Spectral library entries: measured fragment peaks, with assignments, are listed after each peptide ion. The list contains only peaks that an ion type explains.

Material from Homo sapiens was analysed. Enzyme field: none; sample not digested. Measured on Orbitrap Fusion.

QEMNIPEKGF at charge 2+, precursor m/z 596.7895
101.070 ... 70 a1; 102.055 ... 70 E immonium;
104.053 ... 160 M immonium; 120.081 ... 109 F immonium;
166.086 ... 67 y1; 199.108 ... 70 int. PE-CO;
223.108 ... 45 y2; 227.103 ... 271 int. PE;
230.114 ... 108 a2; 240.098 ... 119 b2-H2O;
241.082 ... 59 b2-NH3; 246.091 ... 199 int. MN;
258.109 ... 127 b2; 337.187 ... 55 int. PEK-H2O;
351.203 ... 484 y3; 355.199 ... 346 int. PEK;
371.139 ... 60 b3-H2O; 372.123 ... 142 b3-NH3;
412.220 ... 138 int. PEKG; 480.247 ... 91 y4;
485.182 ... 330 b4-H2O; 486.166 ... 134 b4-NH3;
503.192 ... 46 b4; 559.289 ... 63 y5-H2O;
577.300 ... 999 y5; 599.250 ... 137 b5-NH3;
690.383 ... 139 y6; 824.365 ... 75 b7-H2O;
935.467 ... 72 y8
Probability correct: 0.99

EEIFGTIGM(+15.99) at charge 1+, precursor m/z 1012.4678
159.076 ... 107 y2-CH4SO; 166.053 ... 179 y1;
223.075 ... 952 y2; 259.093 ... 999 b2;
288.135 ... 740 int. FGT-H2O; 306.146 ... 185 int. FGT;
336.159 ... 232 y3; 372.176 ... 524 b3;
419.196 ... 127 y4-H2O; 494.229 ... 160 y5;
623.288 ... 169 y6-H2O; 659.305 ... 588 b6-H2O
Probability correct: 0.99

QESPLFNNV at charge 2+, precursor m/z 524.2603
101.070 ... 88 a1; 118.086 ... 68 y1;
120.081 ... 999 F immonium; 183.149 ... 242 int. PL-CO;
185.092 ... 71 int. SP; 211.145 ... 205 int. PL;
215.103 ... 163 y2-NH3; 229.093 ... 102 int. NN;
230.114 ... 47 a2; 232.129 ... 103 y2;
240.099 ... 167 b2-H2O; 241.082 ... 127 b2-NH3;
258.109 ... 224 b2; 262.118 ... 175 int. FN;
280.165 ... 62 int. SPL-H2O; 298.176 ... 170 int. SPL;
327.130 ... 248 b3-H2O; 328.114 ... 90 b3-NH3;
345.141 ... 256 b3; 358.213 ... 70 int. PLF;
424.183 ... 77 b4-H2O; 425.168 ... 209 b4-NH3;
442.194 ... 43 b4; 472.257 ... 89 int. PLFN;
537.267 ... 529 b5-H2O; 538.252 ... 179 b5-NH3;
555.279 ... 317 b5; 684.337 ... 144 b6-H2O;
702.347 ... 186 b6; 798.379 ... 93 b7-H2O;
913.404 ... 116 b8-NH3
Probability correct: 0.99

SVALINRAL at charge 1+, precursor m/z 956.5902
159.113 ... 121 a2; 185.129 ... 39 y2-H2O;
187.108 ... 194 b2; 258.145 ... 999 b3;
271.152 ... 39 int. NR; 298.213 ... 75 int. ALI;
343.234 ... 170 a4; 353.218 ... 51 b4-H2O;
359.241 ... 108 y3; 371.229 ... 771 b4;
456.258 ... 226 y4-NH3; 456.318 ... 56 a5;
466.303 ... 123 b5-H2O; 473.285 ... 135 y4;
484.314 ... 197 b5; 569.342 ... 47 y5-NH3;
586.369 ... 134 y5; 598.359 ... 32 b6;
699.453 ... 100 y6; 726.464 ... 250 a7;
737.433 ... 161 b7-NH3; 754.458 ... 886 b7;
797.501 ... 240 a8; 808.467 ... 99 b8-NH3;
825.495 ... 304 b8; 938.583 ... 227 precursor-H2O;
939.564 ... 370 precursor-NH3
Probability correct: 0.99